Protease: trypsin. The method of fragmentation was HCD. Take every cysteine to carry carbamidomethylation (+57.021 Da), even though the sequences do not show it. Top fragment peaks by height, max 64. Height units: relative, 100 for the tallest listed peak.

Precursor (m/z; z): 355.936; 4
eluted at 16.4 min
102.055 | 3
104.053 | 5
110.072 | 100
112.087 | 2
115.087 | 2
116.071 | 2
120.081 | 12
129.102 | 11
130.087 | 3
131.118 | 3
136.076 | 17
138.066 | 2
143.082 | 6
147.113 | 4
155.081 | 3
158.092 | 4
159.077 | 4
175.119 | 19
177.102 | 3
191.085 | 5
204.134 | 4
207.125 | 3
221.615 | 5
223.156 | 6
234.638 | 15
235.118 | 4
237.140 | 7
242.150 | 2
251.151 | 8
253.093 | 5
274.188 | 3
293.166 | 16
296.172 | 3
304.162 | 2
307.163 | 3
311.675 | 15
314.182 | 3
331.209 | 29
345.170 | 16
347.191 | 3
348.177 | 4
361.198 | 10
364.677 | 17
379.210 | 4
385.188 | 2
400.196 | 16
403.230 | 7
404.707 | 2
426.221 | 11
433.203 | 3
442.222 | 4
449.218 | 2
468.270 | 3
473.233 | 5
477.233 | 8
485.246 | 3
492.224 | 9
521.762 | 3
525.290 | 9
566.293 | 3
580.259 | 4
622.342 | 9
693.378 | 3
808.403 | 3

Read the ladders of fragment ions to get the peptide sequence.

For the precursor at m/z 355.936 in charge state 4+, the neutral mass is 1419.715 Da.

With water plus a proton (19.018) as the starting point, the y ladder from the C-terminus reads:
y1 175.119: +156.101 = R
y2 274.188: +99.069 = V
y3 331.209: +57.021 = G
y4 468.270: +137.061 = H
y5 525.290: +57.020 = G
y6 622.342: +97.052 = P
y7 693.378: +71.036 = A
y8 808.403: +115.025 = D
Last y ion to MH+: 612.32 = an unassigned stretch

b ions in order from the N-terminus, measured from a proton (1.007):
b2 251.151: +250.144 = tentatively H + L/I, order unknown
b3 379.210: +128.059 = Q

Across the two ladders, b 379.210 to the complement of y 808.403: 234.12 = tentatively A + Y, or F + S, or H + P, order unknown

Reading, N- to C-terminus: [250.144 Da]Q[234.12 Da]DAPGHGVR (unresolved stretches are given as masses).

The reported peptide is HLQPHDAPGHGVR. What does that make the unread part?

250.144 Da is HL, whose residues add up to 250.143.
234.12 Da is PH, whose residues add up to 234.112.
Whole peptide: calculated 1419.712 Da, measured 1419.715.

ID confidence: 99%
Explained peaks: imm(H) (110.072); imm(R-NH3) (112.087); internal-PG (155.081); y1-NH3+ (158.092); y1+ (175.119); internal-PH-CO (207.125); a2+ (223.156); y4++ (234.638); internal-PH (235.118); internal-LQ (242.150); b2+ (251.151); internal-HD (253.093); y2+ (274.188); b5++ (307.163); y6++ (311.675); y3-NH3+ (314.182); y3+ (331.209); y7++ (347.191); y10+++ (348.177); b3-H2O+ (361.198); b6++ (364.677); b3+ (379.210); b7++ (400.196); y8++ (404.707); y4+ (468.270); y9++ (473.233); b9++ (477.233); y10++ (521.762); y5+ (525.290); y6+ (622.342); y7+ (693.378); y8+ (808.403)